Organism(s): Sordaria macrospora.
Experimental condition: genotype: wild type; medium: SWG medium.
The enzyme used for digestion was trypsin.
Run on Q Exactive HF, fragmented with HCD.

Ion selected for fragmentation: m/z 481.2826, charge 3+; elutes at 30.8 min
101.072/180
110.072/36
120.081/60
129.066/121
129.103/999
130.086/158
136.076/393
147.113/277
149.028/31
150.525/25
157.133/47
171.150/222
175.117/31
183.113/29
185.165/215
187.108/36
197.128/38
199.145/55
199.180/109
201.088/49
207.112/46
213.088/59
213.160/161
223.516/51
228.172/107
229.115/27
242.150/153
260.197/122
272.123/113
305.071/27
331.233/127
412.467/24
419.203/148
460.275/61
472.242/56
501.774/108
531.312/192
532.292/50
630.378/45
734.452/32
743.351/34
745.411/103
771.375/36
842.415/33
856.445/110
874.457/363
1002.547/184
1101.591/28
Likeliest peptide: GAIVVKEDVAEALK
Certainty: 0.99
PTMs: none | Formula: C64H112N16O21 | Mass error: +5.0 ppm | Share of listed intensity explained: 75% | Bond coverage: 11 of 13 | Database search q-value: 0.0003 | Protein match: Formate dehydrogenase (SMACR_02657, A0A8S9A2M9) | Protein positions: 333-346 | Species: Sordaria macrospora | Order not fixed by the main ion series: G1-A2
Fragment assignments: {"y1-H2O": 129.103, "y8": 874.457, "y1": 147.113, "int(VV-CO)": 171.150, "int(IV-CO)": 185.165, "y5": 531.312, "y9": 1002.547, "a2": 101.072, "int(IV)": 213.160, "y1-NH3": 130.086, "b3": 242.150, "y3": 331.233, "y2": 260.197, "b2": 129.066, "int(AEA)": 272.123, "y8-H2O": 856.445, "y9^2": 501.774, "int(VK)": 228.172, "y7": 745.411, "y4": 460.275, "int(VKED)": 472.242, "int(VV)": 199.145, "int(AE)": 201.088, "y6": 630.378}